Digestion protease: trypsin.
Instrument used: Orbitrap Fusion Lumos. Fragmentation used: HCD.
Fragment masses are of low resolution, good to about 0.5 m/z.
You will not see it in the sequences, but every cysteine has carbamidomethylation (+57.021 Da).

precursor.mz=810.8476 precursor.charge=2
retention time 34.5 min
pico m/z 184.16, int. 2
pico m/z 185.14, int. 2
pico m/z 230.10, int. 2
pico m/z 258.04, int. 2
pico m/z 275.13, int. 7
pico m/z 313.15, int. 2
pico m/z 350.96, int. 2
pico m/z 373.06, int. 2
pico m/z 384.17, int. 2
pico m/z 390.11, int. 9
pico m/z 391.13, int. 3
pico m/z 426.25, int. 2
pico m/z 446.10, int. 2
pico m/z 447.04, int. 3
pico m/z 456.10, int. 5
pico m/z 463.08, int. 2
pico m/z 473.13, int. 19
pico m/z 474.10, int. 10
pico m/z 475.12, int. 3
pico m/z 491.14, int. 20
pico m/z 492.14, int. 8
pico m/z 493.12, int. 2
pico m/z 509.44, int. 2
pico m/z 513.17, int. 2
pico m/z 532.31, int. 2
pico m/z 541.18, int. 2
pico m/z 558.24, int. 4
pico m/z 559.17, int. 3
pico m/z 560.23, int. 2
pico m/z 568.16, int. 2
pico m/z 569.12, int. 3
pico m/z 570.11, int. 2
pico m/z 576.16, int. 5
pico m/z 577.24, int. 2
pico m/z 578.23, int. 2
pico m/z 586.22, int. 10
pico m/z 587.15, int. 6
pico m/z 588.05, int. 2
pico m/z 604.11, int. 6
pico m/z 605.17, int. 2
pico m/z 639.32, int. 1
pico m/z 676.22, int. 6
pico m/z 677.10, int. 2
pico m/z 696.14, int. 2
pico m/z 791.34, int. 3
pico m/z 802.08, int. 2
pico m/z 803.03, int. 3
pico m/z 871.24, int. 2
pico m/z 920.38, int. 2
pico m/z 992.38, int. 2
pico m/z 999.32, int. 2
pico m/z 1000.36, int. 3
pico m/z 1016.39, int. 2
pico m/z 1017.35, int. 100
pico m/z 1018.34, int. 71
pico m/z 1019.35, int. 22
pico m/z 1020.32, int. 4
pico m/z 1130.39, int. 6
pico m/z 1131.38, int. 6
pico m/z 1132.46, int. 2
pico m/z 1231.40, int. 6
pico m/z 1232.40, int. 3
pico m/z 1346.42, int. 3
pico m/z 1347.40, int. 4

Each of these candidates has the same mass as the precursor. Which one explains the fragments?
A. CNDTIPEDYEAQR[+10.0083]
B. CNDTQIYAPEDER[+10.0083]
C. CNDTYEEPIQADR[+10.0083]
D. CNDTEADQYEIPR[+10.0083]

Final answer: A, CNDTIPEDYEAQR[+10.0083].

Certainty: high
Labelled peaks:
  185.14 y(1)
  258.04 b(2)-NH3
  275.13 b(2)
  384.17 y(3)
  390.11 b(3)
  391.13 b(3)+i
  473.13 b(4)-H2O
  491.14 b(4)
  492.14 b(4)+i
  513.17 y(4)
  576.16 a(5)
  586.22 b(5)-H2O
  604.11 b(5)
  605.17 b(5)+i
  676.22 y(5)
  677.10 y(5)+i
  791.34 y(6)
  1000.36 y(8)-NH3
  1017.35 y(8)
  1018.34 y(8)+i
  1130.39 y(9)
  1131.38 y(9)+i
  1231.40 y(10)
  1232.40 y(10)+i
  1346.42 y(11)